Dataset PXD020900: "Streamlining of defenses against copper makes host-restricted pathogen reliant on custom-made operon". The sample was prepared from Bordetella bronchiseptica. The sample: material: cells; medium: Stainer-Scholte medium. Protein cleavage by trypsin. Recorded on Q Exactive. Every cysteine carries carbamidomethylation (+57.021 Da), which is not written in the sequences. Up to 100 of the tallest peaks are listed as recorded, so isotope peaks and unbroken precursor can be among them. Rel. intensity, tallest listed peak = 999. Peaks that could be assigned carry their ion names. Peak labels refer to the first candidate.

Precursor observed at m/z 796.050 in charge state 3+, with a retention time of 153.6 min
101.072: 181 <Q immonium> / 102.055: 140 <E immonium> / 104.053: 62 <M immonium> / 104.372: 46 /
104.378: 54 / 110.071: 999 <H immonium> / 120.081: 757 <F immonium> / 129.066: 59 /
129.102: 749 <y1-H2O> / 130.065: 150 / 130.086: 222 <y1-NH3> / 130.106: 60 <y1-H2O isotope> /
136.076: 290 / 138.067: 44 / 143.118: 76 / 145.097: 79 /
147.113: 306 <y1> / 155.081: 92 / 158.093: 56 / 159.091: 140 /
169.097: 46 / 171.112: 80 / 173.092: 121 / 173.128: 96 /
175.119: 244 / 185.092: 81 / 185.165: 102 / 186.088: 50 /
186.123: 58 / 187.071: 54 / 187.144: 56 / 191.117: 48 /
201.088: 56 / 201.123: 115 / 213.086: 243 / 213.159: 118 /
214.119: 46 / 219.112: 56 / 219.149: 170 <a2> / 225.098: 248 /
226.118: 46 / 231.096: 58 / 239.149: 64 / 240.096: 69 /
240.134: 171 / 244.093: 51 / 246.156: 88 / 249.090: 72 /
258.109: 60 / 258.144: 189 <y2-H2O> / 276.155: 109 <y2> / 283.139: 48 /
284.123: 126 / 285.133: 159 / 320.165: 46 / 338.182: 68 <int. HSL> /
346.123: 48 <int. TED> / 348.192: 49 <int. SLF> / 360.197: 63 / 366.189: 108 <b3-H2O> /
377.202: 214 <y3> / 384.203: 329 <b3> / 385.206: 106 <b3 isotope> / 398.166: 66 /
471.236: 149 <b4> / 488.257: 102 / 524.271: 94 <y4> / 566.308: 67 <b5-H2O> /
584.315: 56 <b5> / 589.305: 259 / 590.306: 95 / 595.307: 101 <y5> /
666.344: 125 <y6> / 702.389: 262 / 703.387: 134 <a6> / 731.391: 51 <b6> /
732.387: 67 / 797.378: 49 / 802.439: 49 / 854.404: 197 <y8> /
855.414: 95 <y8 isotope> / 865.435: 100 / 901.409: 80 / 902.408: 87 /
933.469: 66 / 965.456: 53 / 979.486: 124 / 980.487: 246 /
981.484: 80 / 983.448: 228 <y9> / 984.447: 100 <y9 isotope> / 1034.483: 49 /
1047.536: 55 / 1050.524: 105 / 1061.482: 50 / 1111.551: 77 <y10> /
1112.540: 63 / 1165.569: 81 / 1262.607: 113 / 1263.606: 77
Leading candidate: VFHSLFATEDQKEGMAAFTEK
Estimated confidence: very strong, 99%
Modifications: none
Calculated mass: 2385.1311 Da
Explained intensity: 49%
Species: Bordetella bronchiseptica
Precursor neutral mass: 2385.128 Da
Order taken from the database: V1-H3, A7-Q11, G14-M15